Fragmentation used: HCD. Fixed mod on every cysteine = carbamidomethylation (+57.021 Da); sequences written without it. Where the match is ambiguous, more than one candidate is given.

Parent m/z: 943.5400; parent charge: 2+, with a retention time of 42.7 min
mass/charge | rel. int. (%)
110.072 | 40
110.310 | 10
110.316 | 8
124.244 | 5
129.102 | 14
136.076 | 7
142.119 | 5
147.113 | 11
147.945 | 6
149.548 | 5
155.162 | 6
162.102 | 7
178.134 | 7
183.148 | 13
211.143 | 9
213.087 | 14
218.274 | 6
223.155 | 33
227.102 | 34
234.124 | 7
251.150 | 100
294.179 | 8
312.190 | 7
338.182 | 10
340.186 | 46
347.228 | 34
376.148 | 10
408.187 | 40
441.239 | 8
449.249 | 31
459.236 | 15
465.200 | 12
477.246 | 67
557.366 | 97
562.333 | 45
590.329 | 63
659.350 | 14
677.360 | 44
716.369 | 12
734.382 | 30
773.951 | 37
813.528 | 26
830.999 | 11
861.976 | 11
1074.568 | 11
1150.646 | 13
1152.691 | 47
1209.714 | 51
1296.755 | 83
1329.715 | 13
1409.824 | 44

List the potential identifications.
PEIHLSGPLEAGKPITVK
Reliability: 99%

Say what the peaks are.
110.072 H immonium, 129.102 y1-18, 147.113 y1, 183.148 internal PL-28, 211.143 internal PL, 223.155 internal IH-28, 227.102 b2, 251.150 internal IH, 312.190 a3, 338.182 internal HLS, 340.186 b3, 347.228 y3, 449.249 a4, 459.236 b4-18, 477.246 b4, 557.366 y5, 562.333 a5, 590.329 b5, 659.350 b6-18, 677.360 b6, 716.369 b7-18, 734.382 b7, 773.951 y15^2+, 861.976 b17-17^2+, 1152.691 y11, 1209.714 y12, 1296.755 y13, 1329.715 b13, 1409.824 y14

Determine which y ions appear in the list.
y1, y3, y5, y11, y12, y13, y14 and y15.

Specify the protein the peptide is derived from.
Vascular cell adhesion protein 1 (VCAM1, P19320), residues 119 to 136.

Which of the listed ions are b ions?
b2, b3, b4, b5, b6, b7 and b13.